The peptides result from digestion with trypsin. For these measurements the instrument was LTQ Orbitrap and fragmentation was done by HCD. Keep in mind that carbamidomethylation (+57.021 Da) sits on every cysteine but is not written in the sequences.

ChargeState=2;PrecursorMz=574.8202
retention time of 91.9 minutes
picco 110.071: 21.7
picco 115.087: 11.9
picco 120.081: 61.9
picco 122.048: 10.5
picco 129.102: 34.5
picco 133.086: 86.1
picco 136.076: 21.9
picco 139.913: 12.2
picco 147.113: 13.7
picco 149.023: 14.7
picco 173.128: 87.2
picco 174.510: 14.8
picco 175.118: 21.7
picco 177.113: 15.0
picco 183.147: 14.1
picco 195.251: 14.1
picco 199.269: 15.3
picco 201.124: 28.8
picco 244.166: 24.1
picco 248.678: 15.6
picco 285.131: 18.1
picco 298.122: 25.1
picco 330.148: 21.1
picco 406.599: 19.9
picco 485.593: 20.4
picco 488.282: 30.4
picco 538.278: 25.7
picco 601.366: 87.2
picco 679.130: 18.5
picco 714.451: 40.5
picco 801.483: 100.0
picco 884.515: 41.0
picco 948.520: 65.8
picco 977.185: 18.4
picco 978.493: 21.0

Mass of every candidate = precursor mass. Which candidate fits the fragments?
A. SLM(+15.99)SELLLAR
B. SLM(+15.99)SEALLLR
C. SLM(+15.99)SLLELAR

C, i.e. SLM(+15.99)SLLELAR. Ion matches (b and y): 5 for A, 5 for B and 7 for C.

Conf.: 99%
Ions assigned: 175.118 = y1, 488.282 = y4, 601.366 = y5, 714.451 = y6, 801.483 = y7, 948.520 = y8, 201.124 = b2, 884.515 = y8-CH4SO, 330.148 = b3-H2O, 173.128 = a2